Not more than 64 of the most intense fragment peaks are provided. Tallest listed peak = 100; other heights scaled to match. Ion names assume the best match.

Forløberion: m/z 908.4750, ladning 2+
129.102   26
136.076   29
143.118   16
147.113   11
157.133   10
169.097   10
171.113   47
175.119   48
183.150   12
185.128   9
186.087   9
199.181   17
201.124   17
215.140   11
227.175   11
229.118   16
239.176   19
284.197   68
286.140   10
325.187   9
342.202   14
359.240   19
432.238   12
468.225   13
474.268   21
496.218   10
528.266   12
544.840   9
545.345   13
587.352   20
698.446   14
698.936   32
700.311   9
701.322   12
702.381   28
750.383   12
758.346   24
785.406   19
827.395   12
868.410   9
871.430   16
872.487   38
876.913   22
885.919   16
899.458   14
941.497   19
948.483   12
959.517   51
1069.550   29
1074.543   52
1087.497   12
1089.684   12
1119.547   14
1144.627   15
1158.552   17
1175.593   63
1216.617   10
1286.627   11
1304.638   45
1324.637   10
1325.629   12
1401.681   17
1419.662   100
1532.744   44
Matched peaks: [(175.119, "y1 +R"), (359.240, "y3 +AL"), (474.268, "y4 +D"), (587.352, "y5 +I"), (702.381, "y6 +D"), (872.487, "y8 +GL"), (959.517, "y9 +S"), (1074.543, "y10 +D"), (1175.593, "y11 +T"), (1304.638, "y12 +E"), (1419.662, "y13 +D"), (1532.744, "y14 +L"), (171.113, "b2 +VA"), (284.197, "b3 +I"), (1286.627, "y12-H2O"), (701.322, "y13-H2O 2+"), (143.118, "a2"), (899.458, "prec-H2O 2+"), (157.133, "internal AI-CO"), (185.128, "internal AI"), (199.181, "internal IL-CO"), (201.124, "internal LD-CO"), (227.175, "internal IL"), (229.118, "internal LD"), (286.140, "internal GLD"), (342.202, "internal ILD")]
Top hit: VAILDETDSGLDIDALR [0.99]
Modified residues: none
Cleavages seen: 13 of 16
Neutral mass: 1814.935 Da

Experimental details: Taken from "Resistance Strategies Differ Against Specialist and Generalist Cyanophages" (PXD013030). Experimental condition: organism: Synechococcus; treatment: cyanophage infection. The protein sample was treated with trypsin for digestion. Note that the data were acquired on Q Exactive with HCD fragmentation.